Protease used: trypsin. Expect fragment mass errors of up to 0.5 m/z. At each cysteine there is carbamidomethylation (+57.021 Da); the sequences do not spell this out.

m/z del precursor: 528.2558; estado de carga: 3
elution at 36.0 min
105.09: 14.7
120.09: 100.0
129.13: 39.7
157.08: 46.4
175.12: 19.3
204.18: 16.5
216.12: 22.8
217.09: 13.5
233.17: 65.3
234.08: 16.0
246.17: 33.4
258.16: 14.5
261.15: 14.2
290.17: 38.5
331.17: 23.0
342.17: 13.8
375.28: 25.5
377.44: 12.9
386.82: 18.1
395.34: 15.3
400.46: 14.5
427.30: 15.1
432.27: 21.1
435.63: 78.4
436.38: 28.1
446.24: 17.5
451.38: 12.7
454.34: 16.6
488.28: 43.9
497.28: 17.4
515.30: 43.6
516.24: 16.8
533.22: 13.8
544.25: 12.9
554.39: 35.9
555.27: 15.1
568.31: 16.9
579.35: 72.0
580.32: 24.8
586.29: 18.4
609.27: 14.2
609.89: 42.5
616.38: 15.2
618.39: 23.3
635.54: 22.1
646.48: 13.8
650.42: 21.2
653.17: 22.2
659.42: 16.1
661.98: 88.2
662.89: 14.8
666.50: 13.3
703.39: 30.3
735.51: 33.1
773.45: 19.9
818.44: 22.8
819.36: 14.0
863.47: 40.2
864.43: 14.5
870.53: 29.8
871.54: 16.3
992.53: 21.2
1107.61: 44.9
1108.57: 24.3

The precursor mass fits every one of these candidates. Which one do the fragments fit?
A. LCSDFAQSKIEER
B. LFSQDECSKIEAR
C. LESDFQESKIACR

Answer: B, LFSQDECSKIEAR.

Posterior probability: 99%
Ions assigned:
mz,ion
120.09,imm. F
157.08,y1-H2O+
175.12,y1+
233.17,a2+
246.17,y2+
261.15,b2+
375.28,y3+
432.27,y7++
488.28,y4+
554.39,y9++
616.38,y5+
618.39,y10++
661.98,y11++
703.39,y6+
735.51,y12++
863.47,y7+
864.43,y7+ iso1
992.53,y8+
1107.61,y9+
1108.57,y9+ iso1